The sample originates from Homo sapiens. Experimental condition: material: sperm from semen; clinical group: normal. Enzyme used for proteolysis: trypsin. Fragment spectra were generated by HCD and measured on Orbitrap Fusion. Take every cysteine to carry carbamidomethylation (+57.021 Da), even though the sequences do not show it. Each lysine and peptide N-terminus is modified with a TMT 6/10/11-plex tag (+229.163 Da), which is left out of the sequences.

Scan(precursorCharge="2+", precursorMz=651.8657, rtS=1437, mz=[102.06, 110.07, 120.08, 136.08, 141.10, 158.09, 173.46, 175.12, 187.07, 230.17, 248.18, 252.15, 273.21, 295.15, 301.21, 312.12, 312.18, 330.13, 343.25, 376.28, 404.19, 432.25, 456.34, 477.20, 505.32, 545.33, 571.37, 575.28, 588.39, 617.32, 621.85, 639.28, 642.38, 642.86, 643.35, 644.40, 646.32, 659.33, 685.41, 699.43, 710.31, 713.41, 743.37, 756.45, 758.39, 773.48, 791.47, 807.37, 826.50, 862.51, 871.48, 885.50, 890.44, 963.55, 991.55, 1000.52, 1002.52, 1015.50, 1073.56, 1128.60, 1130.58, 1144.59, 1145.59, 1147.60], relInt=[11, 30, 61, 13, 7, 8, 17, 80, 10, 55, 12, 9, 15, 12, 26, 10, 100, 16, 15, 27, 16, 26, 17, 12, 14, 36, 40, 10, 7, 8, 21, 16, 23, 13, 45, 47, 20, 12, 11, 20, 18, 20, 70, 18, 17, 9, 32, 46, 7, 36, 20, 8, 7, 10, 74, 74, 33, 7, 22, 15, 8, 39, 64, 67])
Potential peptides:
#1 AMLVFAEHR | very high, 99%
Calculated mass: 1301.7117 Da
Explained intensity: 49%
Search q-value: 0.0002
From protein: Lysosomal Pro-X carboxypeptidase (PRCP, P42785)
Protein positions: 115-123
Measured neutral mass: 1301.717 Da
Residues the ladder does not order: none
Peak labels: 175.12 -> y1 +R; 312.18 -> y2 +H; 659.33 -> y5 +FAE; 758.39 -> y6 +V; 871.48 -> y7 +L; 1002.52 -> y8 +M; 301.21 -> b1 +A; 432.25 -> b2 +M; 545.33 -> b3 +L; 644.40 -> b4 +V; 791.47 -> b5 +F; 862.51 -> b6 +A; 991.55 -> b7 +E; 1128.60 -> b8 +H; 158.09 -> y1-17; 295.15 -> y2-17; 273.21 -> a1; 963.55 -> a7; 642.86 -> p-18^2+; 643.35 -> p-17^2+; 102.06 -> imm. E; 110.07 -> imm. H; 120.08 -> imm. F; 230.17 -> whole tag
Likely co-fragmented peptide: ILDQGEDFPASEM(ox)TR/3 at m/z 651.99, with 456.34 -> b2; 571.37 -> b3; 639.28 -> y5; 699.43 -> b4; 710.31 -> y6; 756.45 -> b5; 807.37 -> y7; 1000.52 -> b7